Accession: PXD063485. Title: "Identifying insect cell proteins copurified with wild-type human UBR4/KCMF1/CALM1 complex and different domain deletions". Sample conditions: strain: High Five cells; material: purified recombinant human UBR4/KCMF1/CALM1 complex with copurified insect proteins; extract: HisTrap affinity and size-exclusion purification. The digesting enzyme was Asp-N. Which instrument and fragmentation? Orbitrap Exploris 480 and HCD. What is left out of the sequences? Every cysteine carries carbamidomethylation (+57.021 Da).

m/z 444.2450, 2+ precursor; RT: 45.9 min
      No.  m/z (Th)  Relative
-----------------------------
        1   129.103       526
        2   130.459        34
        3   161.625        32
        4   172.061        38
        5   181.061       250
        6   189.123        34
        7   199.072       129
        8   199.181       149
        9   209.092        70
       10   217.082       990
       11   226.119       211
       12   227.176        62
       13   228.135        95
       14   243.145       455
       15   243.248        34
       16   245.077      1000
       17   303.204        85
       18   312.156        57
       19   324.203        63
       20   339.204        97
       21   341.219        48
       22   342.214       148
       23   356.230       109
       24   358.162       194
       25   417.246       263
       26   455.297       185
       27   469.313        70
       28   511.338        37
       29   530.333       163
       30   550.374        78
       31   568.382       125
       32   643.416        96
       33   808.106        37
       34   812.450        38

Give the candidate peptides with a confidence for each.
1. DELINKVG (99%)

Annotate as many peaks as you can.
{"199.18": "int. LI-CO", "217.08": "a_2", "227.18": "int. LI", "228.14": "int. IN", "243.15": "int. NK", "245.08": "b_2", "303.20": "y_3", "341.22": "int. LIN", "342.21": "int. NKV", "356.23": "int. INK", "358.16": "b_3", "417.25": "y_4", "455.30": "int. INKV", "469.31": "int. LINK", "530.33": "y_5", "643.42": "y_6", "812.45": "b_7"}

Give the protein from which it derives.
Uncharacterized protein LOC113504913 (LOC113504913, A0A7E5WSE6), residues 1756 to 1763; number of other genes with the same peptide: 1.